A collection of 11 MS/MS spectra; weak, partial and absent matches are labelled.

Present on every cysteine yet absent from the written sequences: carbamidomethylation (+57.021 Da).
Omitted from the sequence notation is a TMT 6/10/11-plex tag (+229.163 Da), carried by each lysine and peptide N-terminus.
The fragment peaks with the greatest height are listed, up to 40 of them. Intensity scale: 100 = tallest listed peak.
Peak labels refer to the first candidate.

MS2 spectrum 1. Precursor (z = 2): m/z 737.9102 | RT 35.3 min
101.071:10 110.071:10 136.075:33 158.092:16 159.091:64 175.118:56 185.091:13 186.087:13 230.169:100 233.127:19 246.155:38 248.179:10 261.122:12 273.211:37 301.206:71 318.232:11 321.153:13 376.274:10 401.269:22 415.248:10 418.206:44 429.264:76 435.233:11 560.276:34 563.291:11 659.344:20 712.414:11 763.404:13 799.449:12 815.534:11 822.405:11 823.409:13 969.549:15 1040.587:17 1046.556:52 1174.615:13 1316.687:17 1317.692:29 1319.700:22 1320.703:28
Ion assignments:
175.118: y1
435.233: y3
563.291: y5
763.404: y7
1046.556: y10
1174.615: y11
301.206: b1
429.264: b2
712.414: b5
799.449: b6
969.549: b8
1040.587: b9
158.092: y1-NH3
321.153: y2-NH3
418.206: y3-NH3
659.344: y6-NH3
273.211: a1
401.269: a2
185.091: internal PS
233.127: internal PY-CO
261.122: internal PY
101.071: imm(Q)
136.075: imm(Y)
230.169: intact tag
ID: AQPSVSLGAPYR
Reliability: 0.99
Chemical formula: C63[13C]4H108N17[15N]O19 | Intensity explained: 68% | Cleavages seen: 8 of 11 | Precursor neutral mass: 1473.806 Da

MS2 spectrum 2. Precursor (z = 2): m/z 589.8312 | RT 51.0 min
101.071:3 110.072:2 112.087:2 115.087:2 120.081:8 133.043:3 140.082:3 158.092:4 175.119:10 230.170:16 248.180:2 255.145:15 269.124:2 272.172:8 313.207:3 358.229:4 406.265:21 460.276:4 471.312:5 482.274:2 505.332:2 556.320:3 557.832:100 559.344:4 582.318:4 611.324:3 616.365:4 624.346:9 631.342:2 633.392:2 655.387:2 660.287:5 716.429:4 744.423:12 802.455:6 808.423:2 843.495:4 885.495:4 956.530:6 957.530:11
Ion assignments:
175.119: y1
272.172: y2
556.320: y5
655.387: y6
802.455: y7
808.423: b5
158.092: y1-NH3
255.145: y2-NH3
482.274: y4-NH3
460.276: b2-CH4SO
559.344: b3-CH4SO
616.365: b4-CH4SO
744.423: b5-CH4SO
843.495: b6-CH4SO
557.832: prec-CH4SO 2+
101.071: imm(Q)
112.087: imm(R-NH3)
120.081: imm(F)
230.170: intact tag
ID: M[Oxidation]FVGQVPR
Reliability: 0.99
Chemical formula: C50[13C]4H88N13[15N]O13S | Intensity explained: 68% | Cleavages seen: 6 of 7 | Protein's organism: Mus musculus | Precursor neutral mass: 1177.648 Da

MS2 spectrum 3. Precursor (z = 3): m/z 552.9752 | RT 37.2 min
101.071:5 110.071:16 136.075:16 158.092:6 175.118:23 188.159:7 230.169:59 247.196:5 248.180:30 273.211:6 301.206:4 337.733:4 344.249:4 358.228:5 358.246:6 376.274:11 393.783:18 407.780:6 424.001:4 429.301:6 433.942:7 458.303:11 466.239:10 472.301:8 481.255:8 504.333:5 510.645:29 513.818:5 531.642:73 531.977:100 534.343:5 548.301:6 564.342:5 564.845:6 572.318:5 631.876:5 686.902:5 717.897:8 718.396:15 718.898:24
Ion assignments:
175.118: y1
466.239: y3
358.228: b1
358.246: b2 2+
407.780: b3 2+
472.301: b4 2+
158.092: y1-NH3
531.642: prec-CH4SO 3+
101.071: imm(Q)
136.075: imm(Y)
230.169: intact tag
531.977: prec-CH4SO 3+ M+1
ID: QKVEM[Oxidation]TYQR
Reliability: 0.90
Chemical formula: C66[13C]8H123N17[15N]2O21S | Intensity explained: 54% | Cleavages seen: 6 of 8 | Protein's organism: Mus musculus | Precursor neutral mass: 1655.904 Da

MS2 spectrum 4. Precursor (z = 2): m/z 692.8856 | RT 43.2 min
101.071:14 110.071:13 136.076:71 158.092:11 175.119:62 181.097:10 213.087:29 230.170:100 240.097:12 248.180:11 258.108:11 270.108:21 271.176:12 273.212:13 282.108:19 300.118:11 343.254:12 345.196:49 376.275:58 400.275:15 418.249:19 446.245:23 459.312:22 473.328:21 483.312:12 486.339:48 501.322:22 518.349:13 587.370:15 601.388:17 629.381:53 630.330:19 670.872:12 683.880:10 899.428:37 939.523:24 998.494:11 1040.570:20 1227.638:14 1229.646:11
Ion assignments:
175.119: y1
486.339: y4
939.523: y9
1040.570: y10
345.196: b1
446.245: b2
630.330: b4
899.428: b7
998.494: b8
158.092: y1-NH3
271.176: y2-NH3
418.249: a2
683.880: prec-H2O 2+
270.108: internal PGD
230.170: intact tag
ID: DTPSPGDVVLR
Reliability: 0.99
Chemical formula: C57[13C]4H102N15[15N]O20 | Intensity explained: 48% | Cleavages seen: 6 of 10 | Protein's organism: Mus musculus | Precursor neutral mass: 1383.757 Da

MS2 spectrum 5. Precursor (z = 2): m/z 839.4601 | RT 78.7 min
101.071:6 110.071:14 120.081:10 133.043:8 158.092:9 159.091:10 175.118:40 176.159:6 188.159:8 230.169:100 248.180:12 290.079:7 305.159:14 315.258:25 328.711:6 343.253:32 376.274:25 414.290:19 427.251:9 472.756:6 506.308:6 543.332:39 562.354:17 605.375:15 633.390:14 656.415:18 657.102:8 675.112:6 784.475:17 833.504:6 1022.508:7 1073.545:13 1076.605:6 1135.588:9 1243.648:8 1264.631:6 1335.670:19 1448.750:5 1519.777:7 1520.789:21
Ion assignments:
175.118: y1
506.308: y4
605.375: y5
1022.508: y8
1135.588: y9
1264.631: y10
1335.670: y11
343.253: b1
414.290: b2
543.332: b3
656.415: b4
784.475: b5
1073.545: b7
1243.648: b9
158.092: y1-NH3
305.159: y2-NH3
315.258: a1
290.079: internal CE
101.071: imm(Q)
120.081: imm(F)
133.043: imm(C(cam))
230.169: intact tag
ID: LAEIQCEVAIFR
Reliability: 0.99
Chemical formula: C72[13C]4H125N18[15N]O21S | Intensity explained: 70% | Cleavages seen: 9 of 11 | Protein's organism: Mus musculus | Precursor neutral mass: 1676.906 Da

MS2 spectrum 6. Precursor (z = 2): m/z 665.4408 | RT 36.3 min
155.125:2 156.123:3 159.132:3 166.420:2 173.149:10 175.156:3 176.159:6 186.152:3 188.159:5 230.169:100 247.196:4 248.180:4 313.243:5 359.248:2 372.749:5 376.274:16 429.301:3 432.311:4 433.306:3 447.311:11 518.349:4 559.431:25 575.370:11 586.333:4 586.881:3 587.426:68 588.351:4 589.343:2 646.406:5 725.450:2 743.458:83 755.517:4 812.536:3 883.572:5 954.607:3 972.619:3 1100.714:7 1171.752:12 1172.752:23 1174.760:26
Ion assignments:
376.274: y1
447.311: y2
518.349: y3
575.370: y4
646.406: y5
743.458: y6
587.426: b1
755.517: b3
812.536: b4
883.572: b5
954.607: b6
359.248: y1-NH3
429.301: y2-H2O
559.431: a1
230.169: intact tag
ID: KPAGAAK
Reliability: 0.99
Chemical formula: C52[13C]12H111N12[15N]3O14 | Intensity explained: 70% | Cleavages seen: 6 of 6 | Precursor neutral mass: 1328.867 Da

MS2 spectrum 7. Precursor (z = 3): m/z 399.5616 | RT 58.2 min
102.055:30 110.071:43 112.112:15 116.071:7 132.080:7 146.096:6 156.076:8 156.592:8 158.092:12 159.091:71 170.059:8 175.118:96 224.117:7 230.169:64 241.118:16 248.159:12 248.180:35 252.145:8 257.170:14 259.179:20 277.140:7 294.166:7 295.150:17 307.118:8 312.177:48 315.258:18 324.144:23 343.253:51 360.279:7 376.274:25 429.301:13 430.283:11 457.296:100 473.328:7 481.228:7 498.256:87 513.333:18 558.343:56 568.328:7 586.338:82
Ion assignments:
175.118: y1
312.177: y2
156.592: y2 2+
498.256: y3
343.253: b1
457.296: b2
586.338: b3
158.092: y1-NH3
294.166: y2-H2O
295.150: y2-NH3
481.228: y3-NH3
241.118: y3-NH3 2+
568.328: b3-H2O
315.258: a1
429.301: a2
558.343: a3
324.144: internal WH
102.055: imm(E)
110.071: imm(H)
159.091: imm(W)
230.169: intact tag
ID: LNEIWHR
Reliability: 0.99
Chemical formula: C52[13C]4H86N15[15N]O13 | Intensity explained: 79% | Cleavages seen: 6 of 6 | Protein's organism: Mus musculus | Precursor neutral mass: 1195.663 Da

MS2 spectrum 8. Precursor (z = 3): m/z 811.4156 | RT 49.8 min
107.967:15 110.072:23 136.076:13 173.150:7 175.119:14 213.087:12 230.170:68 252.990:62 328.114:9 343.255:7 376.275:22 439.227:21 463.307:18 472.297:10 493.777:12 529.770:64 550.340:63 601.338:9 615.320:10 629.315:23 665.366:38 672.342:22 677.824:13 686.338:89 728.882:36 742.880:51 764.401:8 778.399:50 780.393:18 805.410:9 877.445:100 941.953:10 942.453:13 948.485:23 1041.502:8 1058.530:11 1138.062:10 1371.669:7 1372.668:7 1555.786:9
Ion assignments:
376.275: y1
463.307: y2
550.340: y3
665.366: y4
780.393: y5
877.445: y6
439.227: y6 2+
948.485: y7
343.255: b1
472.297: b2
601.338: b3
1058.530: b7
529.770: b7 2+
629.315: b9 2+
1371.669: b10
686.338: b10 2+
742.880: b11 2+
1555.786: b12
778.399: b12 2+
941.953: b15 2+
1041.502: b7-NH3
677.824: b10-NH3 2+
805.410: prec-H2O 3+
213.087: internal PD
328.114: internal PDD
230.170: intact tag
942.453: b15 2+ M+1
1372.668: b10 M+1
ID: LEEREGDAQNLAPDDSSK
Reliability: 0.99
Chemical formula: C95[13C]8H168N26[15N]2O39 | Intensity explained: 77% | Cleavages seen: 13 of 17 | Protein's organism: Mus musculus | Precursor neutral mass: 2431.225 Da

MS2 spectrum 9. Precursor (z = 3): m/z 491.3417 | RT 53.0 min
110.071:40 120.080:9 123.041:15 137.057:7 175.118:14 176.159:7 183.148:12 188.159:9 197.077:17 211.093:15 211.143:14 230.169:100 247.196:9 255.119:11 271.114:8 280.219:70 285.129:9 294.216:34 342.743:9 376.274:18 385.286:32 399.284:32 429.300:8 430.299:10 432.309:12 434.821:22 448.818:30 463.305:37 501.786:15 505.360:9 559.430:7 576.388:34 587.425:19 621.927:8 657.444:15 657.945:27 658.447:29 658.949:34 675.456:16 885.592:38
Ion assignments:
376.274: y1
463.305: y2
576.388: y3
675.456: y4
885.592: y6
587.425: b1
294.216: b1 2+
342.743: b2 2+
399.284: b3 2+
448.818: b4 2+
505.360: b5 2+
657.444: y4-H2O
559.430: a1
230.169: intact tag
ID: KPLVLSK
Reliability: 0.99
Chemical formula: C61[13C]12H129N12[15N]3O15 | Intensity explained: 46% | Cleavages seen: 6 of 6 | Protein's organism: Mus musculus | Precursor neutral mass: 1471.003 Da

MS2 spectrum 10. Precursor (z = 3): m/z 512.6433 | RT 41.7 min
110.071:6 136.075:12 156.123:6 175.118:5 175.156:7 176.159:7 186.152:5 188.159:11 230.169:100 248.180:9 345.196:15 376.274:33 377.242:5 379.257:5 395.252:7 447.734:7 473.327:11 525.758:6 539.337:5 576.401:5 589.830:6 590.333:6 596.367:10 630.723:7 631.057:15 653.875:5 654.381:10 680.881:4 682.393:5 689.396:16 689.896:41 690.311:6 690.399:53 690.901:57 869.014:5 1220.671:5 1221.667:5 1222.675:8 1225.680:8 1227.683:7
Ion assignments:
376.274: y1
596.367: y6 2+
345.196: b1
690.311: b4
230.169: intact tag
ID: DANCIKK
Reliability: 0.65
Alternative assignments: DSEEKLK, probability 0.25
More than one sequence is compatible with the scan.
Precursor neutral mass: 1534.908 Da

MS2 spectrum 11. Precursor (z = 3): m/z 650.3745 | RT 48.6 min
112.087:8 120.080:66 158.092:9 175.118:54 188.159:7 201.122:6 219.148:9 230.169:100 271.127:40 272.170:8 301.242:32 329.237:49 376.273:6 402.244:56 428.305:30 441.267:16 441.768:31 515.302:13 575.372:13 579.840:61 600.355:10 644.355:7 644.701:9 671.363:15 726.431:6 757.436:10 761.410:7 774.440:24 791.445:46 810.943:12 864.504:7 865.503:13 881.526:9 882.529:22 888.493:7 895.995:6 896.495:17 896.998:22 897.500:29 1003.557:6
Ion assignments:
175.118: y1
402.244: y3
579.840: y8 2+
761.410: y11 2+
810.943: y12 2+
329.237: b1
428.305: b2
575.372: b3
791.445: b5
774.440: b10 2+
158.092: y1-NH3
301.242: a1
644.701: prec-NH3 3+
644.355: internal GNKD
112.087: imm(R-NH3)
120.080: imm(F)
230.169: intact tag
ID: VVFTDLGNKDLNR
Reliability: 0.99
Chemical formula: C81[13C]8H147N21[15N]2O25 | Intensity explained: 65% | Cleavages seen: 6 of 12 | Protein's organism: Mus musculus | Precursor neutral mass: 1948.102 Da

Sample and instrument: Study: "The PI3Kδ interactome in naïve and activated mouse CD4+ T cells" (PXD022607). The analysed material came from Mus musculus. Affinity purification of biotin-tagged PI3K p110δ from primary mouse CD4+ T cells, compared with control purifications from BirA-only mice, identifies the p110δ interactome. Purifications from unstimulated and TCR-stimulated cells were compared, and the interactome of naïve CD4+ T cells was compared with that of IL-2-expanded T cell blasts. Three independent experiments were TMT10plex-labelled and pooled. Recorded for this sample: material: CD4+ T cell blasts; extract: streptavidin affinity purification; mixed: p110δ-AviTag vs control pull-down, unstimulated vs TCR-stimulated. Proteins were digested with trypsin. The instrument in this experiment was Q Exactive Plus; ions were fragmented by HCD.